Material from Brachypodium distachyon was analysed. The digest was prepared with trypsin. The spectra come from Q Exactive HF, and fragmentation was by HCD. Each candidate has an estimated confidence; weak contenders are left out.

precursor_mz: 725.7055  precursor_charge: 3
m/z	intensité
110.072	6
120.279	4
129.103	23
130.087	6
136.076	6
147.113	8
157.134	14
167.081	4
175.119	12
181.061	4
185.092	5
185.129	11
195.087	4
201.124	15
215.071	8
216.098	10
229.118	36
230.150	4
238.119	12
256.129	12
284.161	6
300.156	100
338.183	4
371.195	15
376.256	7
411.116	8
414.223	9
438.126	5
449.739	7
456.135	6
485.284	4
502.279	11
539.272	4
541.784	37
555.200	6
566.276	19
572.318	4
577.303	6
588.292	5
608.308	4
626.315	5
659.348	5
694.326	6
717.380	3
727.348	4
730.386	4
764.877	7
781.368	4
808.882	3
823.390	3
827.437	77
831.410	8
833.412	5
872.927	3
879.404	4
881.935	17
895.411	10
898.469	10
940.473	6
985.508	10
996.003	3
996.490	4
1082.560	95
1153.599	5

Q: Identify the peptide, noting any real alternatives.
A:
1. ALDLPHGGHLSHGYQTDTKK (99%)

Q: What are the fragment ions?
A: 110.072 H immonium; 129.103 y1-H2O+; 130.087 y1-NH3+; 136.076 Y immonium; 147.113 y1+; 157.134 a2+; 185.129 b2+; 300.156 b3+; 338.183 internal HLS; 376.256 y3+; 539.272 y9++; 764.877 y14++; 833.412 y15++; 872.927 y16-H2O++; 881.935 y16++; 940.473 y8+; 996.003 y18++

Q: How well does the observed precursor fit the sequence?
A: The calculated value is m/z 725.7029, and the resulting error is +3.6 ppm.